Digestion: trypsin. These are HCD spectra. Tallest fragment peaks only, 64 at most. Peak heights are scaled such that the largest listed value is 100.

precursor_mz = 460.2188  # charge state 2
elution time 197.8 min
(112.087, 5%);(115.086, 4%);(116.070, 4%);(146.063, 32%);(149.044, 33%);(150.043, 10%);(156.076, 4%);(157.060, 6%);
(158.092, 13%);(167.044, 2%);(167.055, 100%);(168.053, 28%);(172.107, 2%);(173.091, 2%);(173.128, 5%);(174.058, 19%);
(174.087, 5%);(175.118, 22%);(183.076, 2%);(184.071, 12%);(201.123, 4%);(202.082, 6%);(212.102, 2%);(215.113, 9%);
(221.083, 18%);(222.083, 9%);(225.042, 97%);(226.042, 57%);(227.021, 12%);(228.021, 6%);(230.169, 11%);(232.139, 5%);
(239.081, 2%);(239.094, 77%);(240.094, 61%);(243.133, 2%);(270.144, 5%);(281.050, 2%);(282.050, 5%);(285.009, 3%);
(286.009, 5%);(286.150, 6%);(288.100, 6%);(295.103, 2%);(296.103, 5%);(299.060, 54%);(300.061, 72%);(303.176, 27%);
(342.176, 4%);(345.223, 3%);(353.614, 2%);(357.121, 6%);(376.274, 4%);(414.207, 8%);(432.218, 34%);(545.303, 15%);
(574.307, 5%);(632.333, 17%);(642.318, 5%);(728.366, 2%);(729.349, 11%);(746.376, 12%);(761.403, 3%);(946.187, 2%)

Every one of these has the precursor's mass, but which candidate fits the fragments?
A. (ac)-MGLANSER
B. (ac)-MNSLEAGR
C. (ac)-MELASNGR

Answer: B
Matched b and y ions stand at 3 for A, 9 for B and 4 for C.

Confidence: 0.99
Fragment ions: 175.118 y1 | 232.139 y2 | 303.176 y3 | 432.218 y4 | 545.303 y5 | 632.333 y6 | 746.376 y7 | 174.058 b1 | 288.100 b2 | 158.092 y1-NH3 | 215.113 y2-NH3 | 286.150 y3-NH3 | 414.207 y4-H2O | 728.366 y7-H2O | 729.349 y7-NH3 | 357.121 b3-H2O | 146.063 a1 | 112.087 imm(R-NH3)